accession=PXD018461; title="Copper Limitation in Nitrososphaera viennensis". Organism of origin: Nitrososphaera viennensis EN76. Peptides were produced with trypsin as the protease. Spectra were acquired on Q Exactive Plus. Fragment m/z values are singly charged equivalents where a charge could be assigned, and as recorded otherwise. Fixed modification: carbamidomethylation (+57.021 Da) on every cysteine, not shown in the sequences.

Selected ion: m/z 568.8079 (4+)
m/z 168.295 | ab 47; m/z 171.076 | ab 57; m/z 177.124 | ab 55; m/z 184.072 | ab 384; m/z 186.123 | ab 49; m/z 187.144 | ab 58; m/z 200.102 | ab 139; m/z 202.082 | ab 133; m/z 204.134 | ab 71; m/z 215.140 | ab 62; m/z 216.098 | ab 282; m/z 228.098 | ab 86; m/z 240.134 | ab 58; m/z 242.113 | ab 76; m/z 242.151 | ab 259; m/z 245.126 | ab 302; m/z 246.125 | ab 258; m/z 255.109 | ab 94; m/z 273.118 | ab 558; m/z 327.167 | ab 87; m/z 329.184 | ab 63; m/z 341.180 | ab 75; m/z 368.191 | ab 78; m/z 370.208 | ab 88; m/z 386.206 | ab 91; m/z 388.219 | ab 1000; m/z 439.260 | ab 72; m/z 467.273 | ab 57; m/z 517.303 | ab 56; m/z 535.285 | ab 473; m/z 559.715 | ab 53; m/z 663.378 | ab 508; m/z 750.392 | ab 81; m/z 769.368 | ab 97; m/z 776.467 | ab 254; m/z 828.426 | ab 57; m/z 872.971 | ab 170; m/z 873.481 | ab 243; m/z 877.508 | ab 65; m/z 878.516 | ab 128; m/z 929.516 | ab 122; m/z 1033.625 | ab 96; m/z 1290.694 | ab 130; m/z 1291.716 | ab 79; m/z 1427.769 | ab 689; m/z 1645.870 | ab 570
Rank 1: AAGSGAIVFAHGAEGVTIKFPSGK
Certainty: 99%
Lower-ranked matches: -
Modified residues: none
Calculated mass: 2271.2012 Da
Bond coverage: 13 of 23
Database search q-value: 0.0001
Protein: Large ribosomal subunit protein uL2 (rpl2p, A0A060HNR3)
Neutral mass: 2271.202 Da
Ion assignments:
m/z 388.219: y4+
m/z 1427.769: y14+
m/z 1645.870: y16+
m/z 273.118: internal AGSG
m/z 663.378: y6+
m/z 535.285: y5+
m/z 184.072: internal GSG-H2O
m/z 245.126: internal FP
m/z 216.098: internal AGS
m/z 242.151: internal GAI
m/z 776.467: y7+
m/z 872.971: y17++
m/z 200.102: b3+
m/z 202.082: internal GSG
m/z 1290.694: y13+
m/z 929.516: y18++
m/z 370.208: y4-H2O+
m/z 242.113: internal PSG
m/z 439.260: y8++
m/z 204.134: y2+
m/z 877.508: y8+
m/z 329.184: internal SGAI
m/z 215.140: internal TI
m/z 187.144: internal TI-CO
m/z 517.303: y10++
m/z 186.123: y2-H2O+